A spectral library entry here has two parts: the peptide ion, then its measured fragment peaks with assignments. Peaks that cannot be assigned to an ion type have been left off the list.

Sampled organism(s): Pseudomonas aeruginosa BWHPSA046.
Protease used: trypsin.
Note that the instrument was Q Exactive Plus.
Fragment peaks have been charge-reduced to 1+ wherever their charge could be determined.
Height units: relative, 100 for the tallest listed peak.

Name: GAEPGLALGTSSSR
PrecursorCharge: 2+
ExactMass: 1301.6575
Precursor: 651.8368
mz_array: [101.072, 102.056, 129.066, 175.119, 268.167, 298.140, 339.203, 452.286, 514.280, 525.269, 537.261, 594.282, 596.305, 707.367, 778.402, 891.485, 948.505, 1045.562]
intensity_array: [11, 9, 14, 10, 10, 11, 12, 5, 6, 4, 6, 44, 3, 34, 43, 5, 7, 100]
assignment: ["a(2)", "Imm-E", "b(2)", "y(1)", "internal PGL", "internal AEP", "internal PGLA", "internal PGLAL", "y(11)-H2O++", "b(6)", "y(5)", "y(6)", "b(7)", "y(7)", "y(8)", "y(9)", "y(10)", "y(11)"]
Estimated probability: 0.99